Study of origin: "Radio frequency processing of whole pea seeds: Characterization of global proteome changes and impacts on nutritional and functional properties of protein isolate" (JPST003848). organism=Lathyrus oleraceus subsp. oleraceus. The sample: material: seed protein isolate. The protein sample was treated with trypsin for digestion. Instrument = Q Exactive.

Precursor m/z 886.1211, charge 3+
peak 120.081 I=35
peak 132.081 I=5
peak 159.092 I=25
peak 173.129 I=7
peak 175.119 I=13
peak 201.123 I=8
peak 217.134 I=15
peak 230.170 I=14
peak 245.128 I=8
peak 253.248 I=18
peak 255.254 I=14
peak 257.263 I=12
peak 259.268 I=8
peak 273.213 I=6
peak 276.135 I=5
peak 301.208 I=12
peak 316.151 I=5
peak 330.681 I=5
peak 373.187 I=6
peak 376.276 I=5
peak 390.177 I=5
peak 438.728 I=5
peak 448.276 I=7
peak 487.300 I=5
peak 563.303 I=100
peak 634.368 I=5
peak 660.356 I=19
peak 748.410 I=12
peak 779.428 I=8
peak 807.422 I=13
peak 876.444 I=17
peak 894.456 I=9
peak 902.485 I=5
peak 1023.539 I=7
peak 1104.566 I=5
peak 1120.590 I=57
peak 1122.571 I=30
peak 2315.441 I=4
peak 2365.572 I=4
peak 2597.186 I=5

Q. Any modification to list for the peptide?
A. Yes, specifically a TMT 6/10/11-plex tag on the N-terminus.

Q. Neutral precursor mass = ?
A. 2655.341 Da; that is (m/z − 1.00728) times 3.

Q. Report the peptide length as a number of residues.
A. Length: 20 residues.

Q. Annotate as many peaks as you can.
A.
mz,ion
175.119,y1
487.300,y4
634.368,y5
748.410,y6
1023.539,y8
1120.590,y9
301.208,b1
448.276,b2
563.303,b3
660.356,b4
807.422,b5
894.456,b6
1122.571,b8
876.444,b6-H2O
1104.566,b8-H2O
273.213,a1
779.428,a5
173.129,internal-SL-CO
201.123,internal-SL
217.134,internal-PF-CO
245.128,internal-PF
276.135,internal-FQ
316.151,internal-SLD
373.187,internal-PFQ
390.177,internal-FQN
120.081,immonium F
159.092,immonium W
230.170,cleaved tag

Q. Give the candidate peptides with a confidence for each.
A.
- (tmt)-AFDPFSLDLWDPFQNFQLAR (secure)

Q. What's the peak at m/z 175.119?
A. Identity of m/z 175.119: y1 - the last residue (R), charge 1+.

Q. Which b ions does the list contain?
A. b1, b2, b3, b4, b5, b6 and b8.

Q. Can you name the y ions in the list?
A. y1, y4, y5, y6, y8 and y9.